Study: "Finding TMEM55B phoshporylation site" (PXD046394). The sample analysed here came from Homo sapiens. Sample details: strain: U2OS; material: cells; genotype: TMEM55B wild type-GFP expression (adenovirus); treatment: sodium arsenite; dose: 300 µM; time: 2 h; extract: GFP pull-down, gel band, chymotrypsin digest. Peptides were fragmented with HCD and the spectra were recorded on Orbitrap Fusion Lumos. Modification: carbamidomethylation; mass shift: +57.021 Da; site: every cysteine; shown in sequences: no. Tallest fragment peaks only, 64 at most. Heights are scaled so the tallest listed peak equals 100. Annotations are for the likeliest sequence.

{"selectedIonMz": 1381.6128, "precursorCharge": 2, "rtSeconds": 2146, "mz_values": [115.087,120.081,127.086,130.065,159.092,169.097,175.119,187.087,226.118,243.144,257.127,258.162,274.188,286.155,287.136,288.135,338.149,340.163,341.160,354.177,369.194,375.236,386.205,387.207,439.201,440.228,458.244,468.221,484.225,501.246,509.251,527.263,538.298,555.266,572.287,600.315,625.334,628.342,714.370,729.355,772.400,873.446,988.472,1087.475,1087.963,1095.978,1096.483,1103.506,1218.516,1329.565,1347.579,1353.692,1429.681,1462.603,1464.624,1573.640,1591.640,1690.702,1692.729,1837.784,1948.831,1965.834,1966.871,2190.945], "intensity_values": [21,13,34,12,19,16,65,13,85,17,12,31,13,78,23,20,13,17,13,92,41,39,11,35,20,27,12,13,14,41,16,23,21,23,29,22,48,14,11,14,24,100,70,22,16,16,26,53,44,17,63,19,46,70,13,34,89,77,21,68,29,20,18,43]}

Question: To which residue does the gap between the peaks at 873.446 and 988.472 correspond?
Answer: Gap: 115.026 | Match: aspartate (D) | Residue mass: 115.027

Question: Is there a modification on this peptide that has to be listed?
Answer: No, none.

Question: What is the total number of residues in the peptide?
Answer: A total of 23 residues.

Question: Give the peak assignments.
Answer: 873.446 (y7), 354.177 (internal-PQQ), 1591.640 (y13), 226.118 (internal-PQ), 286.155 (b2), 1690.702 (y14), 988.472 (y8), 1462.603 (y12), 1837.784 (y15), 175.119 (y1), 1347.579 (y11), 1103.506 (y9), 625.334 (y5), 1218.516 (y10), 2190.945 (y18), 501.246 (internal-PQQF), 369.194 (b3-H2O), 375.236 (y3), 387.207 (b3), 1573.640 (y13-H2O), 258.162 (a2), 1948.831 (y16-NH3), 572.287 (b5), 440.228 (b4-H2O), 1096.483 (y18 2+ M+1), 772.400 (y6), 287.136 (internal-TAN), 555.266 (b5-NH3), 600.315 (internal-PQQFV), 1087.475 (y18-NH3 2+), 538.298 (y4), 1965.834 (y16), 288.135 (internal-WT), 159.092 (W immonium), 1329.565 (y11-H2O), 340.163 (internal-NPQ), 1095.978 (y18 2+), 729.355 (internal-PQQFVE), 274.188 (y2), 468.221 (internal-NPQQ), 120.081 (F immonium), 257.127 (internal-QQ), 458.244 (b4)

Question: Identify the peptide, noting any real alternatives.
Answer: VWTANPQQFVEDEDDDTFSYTVR, probability 0.99

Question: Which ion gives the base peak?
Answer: m/z 873.446 is due to y7, that is, the last 7 residues (TFSYTVR), charge 1+.

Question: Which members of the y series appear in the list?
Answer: y1, y2, y3, y4, y5, y6, y7, y8, y9, y10, y11, y12, y13, y14, y15, y16 and y18.

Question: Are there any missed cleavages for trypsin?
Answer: No, none.

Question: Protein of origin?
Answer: Importin-9 (IPO9, Q96P70), residues 377 to 399.